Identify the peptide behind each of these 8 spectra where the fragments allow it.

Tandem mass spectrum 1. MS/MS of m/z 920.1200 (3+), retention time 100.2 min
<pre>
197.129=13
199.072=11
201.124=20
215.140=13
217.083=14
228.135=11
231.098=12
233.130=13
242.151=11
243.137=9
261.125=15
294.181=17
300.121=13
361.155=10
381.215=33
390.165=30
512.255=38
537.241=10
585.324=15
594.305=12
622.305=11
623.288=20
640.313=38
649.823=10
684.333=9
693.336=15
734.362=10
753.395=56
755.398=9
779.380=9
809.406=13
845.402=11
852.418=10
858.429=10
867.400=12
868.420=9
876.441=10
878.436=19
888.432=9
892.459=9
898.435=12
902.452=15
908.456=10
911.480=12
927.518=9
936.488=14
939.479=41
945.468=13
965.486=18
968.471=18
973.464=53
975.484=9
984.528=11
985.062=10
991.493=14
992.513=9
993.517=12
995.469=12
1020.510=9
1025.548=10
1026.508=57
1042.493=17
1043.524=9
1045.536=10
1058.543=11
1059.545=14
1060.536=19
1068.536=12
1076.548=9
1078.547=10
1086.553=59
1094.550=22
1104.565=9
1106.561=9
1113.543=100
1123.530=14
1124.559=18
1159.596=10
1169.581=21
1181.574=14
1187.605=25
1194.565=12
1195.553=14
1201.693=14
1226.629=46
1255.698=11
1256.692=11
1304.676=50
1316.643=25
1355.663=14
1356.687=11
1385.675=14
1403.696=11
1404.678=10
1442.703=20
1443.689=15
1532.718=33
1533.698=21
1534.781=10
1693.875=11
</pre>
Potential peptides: unknown

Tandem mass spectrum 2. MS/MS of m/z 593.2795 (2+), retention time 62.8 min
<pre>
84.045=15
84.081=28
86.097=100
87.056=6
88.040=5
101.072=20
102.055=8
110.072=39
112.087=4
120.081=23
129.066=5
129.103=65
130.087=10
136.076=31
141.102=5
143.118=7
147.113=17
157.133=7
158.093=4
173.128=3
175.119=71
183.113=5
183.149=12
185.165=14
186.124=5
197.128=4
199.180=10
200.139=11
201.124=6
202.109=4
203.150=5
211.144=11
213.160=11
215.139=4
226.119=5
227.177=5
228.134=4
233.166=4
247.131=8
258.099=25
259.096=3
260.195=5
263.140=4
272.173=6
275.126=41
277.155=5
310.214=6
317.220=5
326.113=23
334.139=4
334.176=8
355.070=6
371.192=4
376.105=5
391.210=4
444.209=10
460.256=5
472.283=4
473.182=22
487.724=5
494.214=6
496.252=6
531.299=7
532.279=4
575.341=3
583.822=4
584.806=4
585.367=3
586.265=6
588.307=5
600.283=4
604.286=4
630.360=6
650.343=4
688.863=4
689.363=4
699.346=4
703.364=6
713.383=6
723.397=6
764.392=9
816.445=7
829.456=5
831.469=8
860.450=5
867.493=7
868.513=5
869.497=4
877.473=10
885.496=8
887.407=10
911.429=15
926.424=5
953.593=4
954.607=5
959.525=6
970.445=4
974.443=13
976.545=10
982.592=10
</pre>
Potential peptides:
#1 HHPDLIFC(+47.98)R	0.90
Fragment annotation: imm(L/I) 86.097, imm(D) 88.040, imm(H) 110.072, imm(R-NH3) 112.087, imm(F) 120.081, y1-NH3 158.093, y1 175.119, a2 247.131, b2 275.126, y2 326.113, y3 473.182, y4 586.265, b5 600.283, y5 699.346, b7 860.450, y7 911.429

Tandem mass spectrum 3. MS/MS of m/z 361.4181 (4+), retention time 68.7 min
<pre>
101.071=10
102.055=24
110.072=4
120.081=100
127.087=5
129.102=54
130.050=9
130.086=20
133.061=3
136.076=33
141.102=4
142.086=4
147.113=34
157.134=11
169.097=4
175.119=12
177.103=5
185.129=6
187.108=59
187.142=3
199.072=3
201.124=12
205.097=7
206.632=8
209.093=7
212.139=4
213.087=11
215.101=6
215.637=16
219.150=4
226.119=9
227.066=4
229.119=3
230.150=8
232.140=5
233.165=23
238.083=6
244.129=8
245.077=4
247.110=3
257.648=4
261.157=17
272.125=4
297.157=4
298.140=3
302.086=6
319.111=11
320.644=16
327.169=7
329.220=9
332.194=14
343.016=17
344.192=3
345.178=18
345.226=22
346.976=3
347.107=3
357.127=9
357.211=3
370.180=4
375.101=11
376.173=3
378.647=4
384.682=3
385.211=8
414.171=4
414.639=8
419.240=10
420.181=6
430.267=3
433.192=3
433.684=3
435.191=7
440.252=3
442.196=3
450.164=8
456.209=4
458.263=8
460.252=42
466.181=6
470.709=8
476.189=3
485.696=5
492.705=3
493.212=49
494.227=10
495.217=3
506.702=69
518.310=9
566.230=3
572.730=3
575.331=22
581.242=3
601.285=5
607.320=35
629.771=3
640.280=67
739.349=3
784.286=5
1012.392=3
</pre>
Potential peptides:
#1 LAPDYDALDVANK and a calcium ion in place of two protons (+37.947 Da), position not fixed by the fragments	0.40
Fragment annotation: y1-H2O 129.102, y1-NH3 130.086, imm(Y) 136.076, y1 147.113, a2 157.134, b2 185.129, y2-NH3 244.129, y2 261.157, y3 332.194, y8-H2O^2 433.192, y8-NH3^2 433.684, y8^2 442.196, y10-NH3^2 572.730, y10^2 581.242, y11^2 629.771, b7 784.286, b9 1012.392

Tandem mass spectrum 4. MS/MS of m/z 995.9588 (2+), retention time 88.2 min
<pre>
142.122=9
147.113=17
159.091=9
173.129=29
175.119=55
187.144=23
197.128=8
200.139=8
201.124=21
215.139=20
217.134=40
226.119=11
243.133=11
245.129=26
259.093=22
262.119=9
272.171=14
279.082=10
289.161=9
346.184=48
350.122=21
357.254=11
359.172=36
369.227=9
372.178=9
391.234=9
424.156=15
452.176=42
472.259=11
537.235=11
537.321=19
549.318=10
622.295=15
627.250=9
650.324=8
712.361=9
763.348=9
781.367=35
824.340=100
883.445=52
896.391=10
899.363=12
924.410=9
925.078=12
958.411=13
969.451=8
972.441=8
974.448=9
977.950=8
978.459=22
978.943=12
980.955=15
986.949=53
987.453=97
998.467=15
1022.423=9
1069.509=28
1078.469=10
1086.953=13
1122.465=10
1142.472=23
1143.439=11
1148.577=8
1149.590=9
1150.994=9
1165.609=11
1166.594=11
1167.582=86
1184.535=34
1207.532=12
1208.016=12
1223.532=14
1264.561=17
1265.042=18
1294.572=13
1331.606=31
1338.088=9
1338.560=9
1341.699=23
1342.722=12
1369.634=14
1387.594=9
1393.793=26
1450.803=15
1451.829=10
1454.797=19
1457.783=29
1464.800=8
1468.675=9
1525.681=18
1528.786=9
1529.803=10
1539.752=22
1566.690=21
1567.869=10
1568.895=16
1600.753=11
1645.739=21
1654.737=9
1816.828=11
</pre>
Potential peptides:
#1 SLGGDVASDGDFLIFEGNR with a sodium ion in place of a proton (+21.982 Da) (unlocalised)	0.40
Fragment annotation: a2 173.129, y1 175.119, b2 201.124, y2 289.161, y3 346.184, b5 452.176, y5 622.295, b9 824.340, prec-H2O^2 986.949, prec-NH3^2 987.453, y10 1167.582, b14 1369.634, y14 1539.752, b16 1645.739

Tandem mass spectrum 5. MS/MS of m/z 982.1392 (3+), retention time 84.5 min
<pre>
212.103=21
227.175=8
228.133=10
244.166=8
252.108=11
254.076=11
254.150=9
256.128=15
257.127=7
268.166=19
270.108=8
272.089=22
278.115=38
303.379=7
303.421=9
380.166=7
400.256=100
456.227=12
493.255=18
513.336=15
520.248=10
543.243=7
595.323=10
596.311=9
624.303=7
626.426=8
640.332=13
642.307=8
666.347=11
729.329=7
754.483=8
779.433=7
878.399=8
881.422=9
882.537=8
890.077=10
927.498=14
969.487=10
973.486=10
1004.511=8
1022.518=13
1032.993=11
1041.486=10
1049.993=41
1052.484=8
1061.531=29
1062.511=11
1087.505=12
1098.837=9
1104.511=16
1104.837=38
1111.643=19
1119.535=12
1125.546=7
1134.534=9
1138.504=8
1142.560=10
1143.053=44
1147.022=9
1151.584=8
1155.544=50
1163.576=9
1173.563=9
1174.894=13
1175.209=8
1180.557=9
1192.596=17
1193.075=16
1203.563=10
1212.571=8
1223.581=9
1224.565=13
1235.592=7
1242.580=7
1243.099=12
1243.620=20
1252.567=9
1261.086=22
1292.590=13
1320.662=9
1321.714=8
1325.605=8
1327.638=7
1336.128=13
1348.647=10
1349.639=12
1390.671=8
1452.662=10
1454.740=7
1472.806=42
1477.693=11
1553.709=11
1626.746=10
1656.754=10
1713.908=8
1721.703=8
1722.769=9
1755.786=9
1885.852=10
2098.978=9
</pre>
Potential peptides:
#1 SSVGETVYGGSDELSDDITQQQLLPGVK with a sodium ion in place of a proton (+21.982 Da) (unlocalised)	0.40
Fragment annotation: internal PGV 254.150, b3-H2O 256.128, internal LPG 268.166, internal YGG 278.115, y4 400.256, y5 513.336, b6-H2O 543.243, y6 626.426, b7-H2O 642.307, y7 754.483, y8 882.537, y18^2 1004.511, y19^2 1032.993, y20^2 1061.531, y10 1111.643, y21-NH3^2 1134.534, y21^2 1143.053, y22^2 1192.596, y23^2 1243.099, y25-NH3^2 1327.638, y25^2 1336.128

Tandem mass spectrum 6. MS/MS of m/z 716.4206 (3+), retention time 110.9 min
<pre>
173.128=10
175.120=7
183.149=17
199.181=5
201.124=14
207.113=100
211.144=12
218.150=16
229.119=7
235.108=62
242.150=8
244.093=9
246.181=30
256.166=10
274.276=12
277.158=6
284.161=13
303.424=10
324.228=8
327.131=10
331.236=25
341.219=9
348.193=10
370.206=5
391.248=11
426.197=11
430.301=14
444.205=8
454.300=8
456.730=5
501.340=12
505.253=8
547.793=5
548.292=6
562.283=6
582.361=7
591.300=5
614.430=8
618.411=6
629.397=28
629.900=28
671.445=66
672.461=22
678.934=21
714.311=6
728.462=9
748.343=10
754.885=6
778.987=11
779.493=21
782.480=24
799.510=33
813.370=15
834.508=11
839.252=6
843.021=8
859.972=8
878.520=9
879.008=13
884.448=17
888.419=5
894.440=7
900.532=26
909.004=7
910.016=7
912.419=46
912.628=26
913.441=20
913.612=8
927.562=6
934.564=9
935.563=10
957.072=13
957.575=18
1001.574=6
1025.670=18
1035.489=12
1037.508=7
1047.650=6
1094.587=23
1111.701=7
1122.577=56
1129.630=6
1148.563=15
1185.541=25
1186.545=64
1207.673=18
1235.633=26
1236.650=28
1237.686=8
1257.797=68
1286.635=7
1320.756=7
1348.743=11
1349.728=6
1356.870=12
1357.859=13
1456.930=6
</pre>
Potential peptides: no confident match

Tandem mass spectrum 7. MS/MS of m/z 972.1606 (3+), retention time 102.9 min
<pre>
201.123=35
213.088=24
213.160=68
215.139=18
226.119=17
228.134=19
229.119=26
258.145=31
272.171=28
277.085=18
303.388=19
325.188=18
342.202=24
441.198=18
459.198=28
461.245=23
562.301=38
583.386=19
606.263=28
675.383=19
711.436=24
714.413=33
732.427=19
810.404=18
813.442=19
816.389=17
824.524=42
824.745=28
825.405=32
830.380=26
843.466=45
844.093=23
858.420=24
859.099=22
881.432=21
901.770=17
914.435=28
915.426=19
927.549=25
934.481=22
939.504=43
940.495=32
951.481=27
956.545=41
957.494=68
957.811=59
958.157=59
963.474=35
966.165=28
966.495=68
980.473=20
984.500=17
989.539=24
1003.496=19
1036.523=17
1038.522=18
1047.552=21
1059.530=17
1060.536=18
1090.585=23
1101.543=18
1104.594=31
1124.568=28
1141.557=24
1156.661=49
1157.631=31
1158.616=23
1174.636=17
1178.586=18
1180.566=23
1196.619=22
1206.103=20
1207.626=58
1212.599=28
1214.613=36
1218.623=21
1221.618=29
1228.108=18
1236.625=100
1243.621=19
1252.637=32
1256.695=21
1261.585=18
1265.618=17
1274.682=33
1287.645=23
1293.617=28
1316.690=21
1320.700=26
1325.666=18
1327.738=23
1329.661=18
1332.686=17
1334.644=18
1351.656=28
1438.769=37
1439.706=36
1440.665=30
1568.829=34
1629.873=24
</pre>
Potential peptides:
#1 VLETPQEIHTVSSEAVSLLEEVITPR + a calcium ion in place of two protons (+37.947 Da) (site open)	0.40
Fragment annotation: b2 213.160, internal AVS 258.145, y2 272.171, b3 342.202, y6 714.413, y15-H2O^2 825.405, b15^2 830.380, y7 843.466, b17-H2O^2 914.435, y17^2 934.481, y8-NH3 939.504, y8 956.545, prec-H2O^3 966.165, prec-NH3^3 966.495, b19^2 1036.523, b9 1047.552, y19^2 1059.530, y10 1156.661, b22-H2O^2 1206.103, y22-NH3^2 1228.108, y22^2 1236.625, b12-H2O 1316.690, y24^2 1351.656

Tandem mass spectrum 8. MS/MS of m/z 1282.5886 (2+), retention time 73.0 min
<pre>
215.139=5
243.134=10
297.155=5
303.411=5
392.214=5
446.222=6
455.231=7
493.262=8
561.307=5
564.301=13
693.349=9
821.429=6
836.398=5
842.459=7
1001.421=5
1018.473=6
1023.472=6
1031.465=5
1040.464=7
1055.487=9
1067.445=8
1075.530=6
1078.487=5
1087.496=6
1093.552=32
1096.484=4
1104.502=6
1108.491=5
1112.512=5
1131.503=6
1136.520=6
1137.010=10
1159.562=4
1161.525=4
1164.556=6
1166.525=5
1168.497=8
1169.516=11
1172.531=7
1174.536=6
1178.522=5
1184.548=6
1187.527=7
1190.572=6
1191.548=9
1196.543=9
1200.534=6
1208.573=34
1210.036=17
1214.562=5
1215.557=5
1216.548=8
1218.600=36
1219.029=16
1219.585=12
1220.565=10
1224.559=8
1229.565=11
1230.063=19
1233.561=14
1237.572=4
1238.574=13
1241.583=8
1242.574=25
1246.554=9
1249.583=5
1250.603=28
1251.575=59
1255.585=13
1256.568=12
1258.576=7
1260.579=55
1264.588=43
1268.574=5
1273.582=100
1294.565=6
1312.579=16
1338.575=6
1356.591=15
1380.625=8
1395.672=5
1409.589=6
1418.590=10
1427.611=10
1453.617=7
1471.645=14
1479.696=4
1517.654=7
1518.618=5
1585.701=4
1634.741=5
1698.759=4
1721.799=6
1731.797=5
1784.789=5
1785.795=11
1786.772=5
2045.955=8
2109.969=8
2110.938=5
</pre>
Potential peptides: unassigned

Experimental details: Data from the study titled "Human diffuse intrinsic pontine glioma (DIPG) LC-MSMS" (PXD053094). The sample was taken from Homo sapiens. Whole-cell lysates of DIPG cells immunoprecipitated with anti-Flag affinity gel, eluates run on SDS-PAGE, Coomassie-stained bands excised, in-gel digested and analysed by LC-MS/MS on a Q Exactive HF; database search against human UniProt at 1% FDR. Sample details: material: anti-Flag immunoprecipitate from whole-cell lysate; extract: Flag affinity pull-down, SDS-PAGE gel bands. Proteolytic enzyme: trypsin. Fragmentation: HCD; instrument: Q Exactive HF.